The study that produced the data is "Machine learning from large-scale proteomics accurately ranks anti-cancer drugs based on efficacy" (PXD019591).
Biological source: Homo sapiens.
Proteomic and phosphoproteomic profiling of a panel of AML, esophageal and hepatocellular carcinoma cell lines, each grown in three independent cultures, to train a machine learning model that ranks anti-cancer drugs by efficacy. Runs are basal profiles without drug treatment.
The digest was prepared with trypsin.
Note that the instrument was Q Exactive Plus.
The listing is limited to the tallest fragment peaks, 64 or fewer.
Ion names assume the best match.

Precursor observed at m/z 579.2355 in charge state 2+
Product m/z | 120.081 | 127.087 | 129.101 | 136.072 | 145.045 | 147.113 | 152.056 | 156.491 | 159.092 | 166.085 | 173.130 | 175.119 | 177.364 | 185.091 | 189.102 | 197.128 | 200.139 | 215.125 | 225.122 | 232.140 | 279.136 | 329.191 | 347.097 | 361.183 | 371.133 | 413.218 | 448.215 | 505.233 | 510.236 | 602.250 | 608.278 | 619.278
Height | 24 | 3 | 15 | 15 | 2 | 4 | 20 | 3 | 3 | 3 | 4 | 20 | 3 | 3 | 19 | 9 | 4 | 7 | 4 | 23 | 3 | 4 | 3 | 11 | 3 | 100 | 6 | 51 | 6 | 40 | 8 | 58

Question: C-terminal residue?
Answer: Arginine (R)

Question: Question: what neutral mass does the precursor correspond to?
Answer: 1156.456 Da, the result of (m/z minus 1.00728) times 2.

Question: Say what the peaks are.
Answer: 175.119 y1; 232.140 y2; 361.183 y3; 448.215 y4; 505.233 y5; 619.278 y6; 225.122 b2; 602.250 y6-NH3; 197.128 a2; 120.081 Imm-F

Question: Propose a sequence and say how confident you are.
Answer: (pyro)-QIS(ph)FNGSEGR
How sure: very strong, 99%

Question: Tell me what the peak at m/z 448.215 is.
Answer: Peak m/z 448.215 -> y4: the last 4 residues (SEGR), charge 1+.

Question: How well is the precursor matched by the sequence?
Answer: Referenced to the computed m/z of 579.2348, the error is +1.2 ppm.